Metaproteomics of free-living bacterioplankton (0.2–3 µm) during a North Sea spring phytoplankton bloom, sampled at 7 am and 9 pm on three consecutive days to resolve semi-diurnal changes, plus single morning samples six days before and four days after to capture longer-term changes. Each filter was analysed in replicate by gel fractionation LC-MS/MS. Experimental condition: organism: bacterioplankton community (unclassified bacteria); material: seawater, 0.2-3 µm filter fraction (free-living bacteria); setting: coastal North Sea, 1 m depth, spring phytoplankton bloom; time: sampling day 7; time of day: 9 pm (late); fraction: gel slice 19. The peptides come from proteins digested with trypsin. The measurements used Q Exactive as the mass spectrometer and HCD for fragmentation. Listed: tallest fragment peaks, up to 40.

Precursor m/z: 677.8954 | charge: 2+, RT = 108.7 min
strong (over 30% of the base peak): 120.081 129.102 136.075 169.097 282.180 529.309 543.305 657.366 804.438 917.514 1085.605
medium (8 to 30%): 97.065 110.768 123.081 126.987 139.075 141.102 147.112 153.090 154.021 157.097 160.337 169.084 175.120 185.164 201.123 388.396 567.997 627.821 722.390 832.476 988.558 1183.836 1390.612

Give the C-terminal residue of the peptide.
R, arginine.

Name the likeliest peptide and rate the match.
{"GVLPALFQGPLSR": "near certain, 99%"}

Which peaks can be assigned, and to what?
y10+: 1085.605
y7+: 804.438
y10++: 543.305
immonium F: 120.081
internal PA: 169.097
internal LPA: 282.180
a2+: 129.102
y8+: 917.514
y5+: 529.309
y6+: 657.366
y9+: 988.558
internal PA-CO: 141.102
b2+: 157.097
y1+: 175.120
internal LS: 201.123

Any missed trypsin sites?
No.

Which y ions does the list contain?
y1, y5, y6, y7, y8, y9 and y10.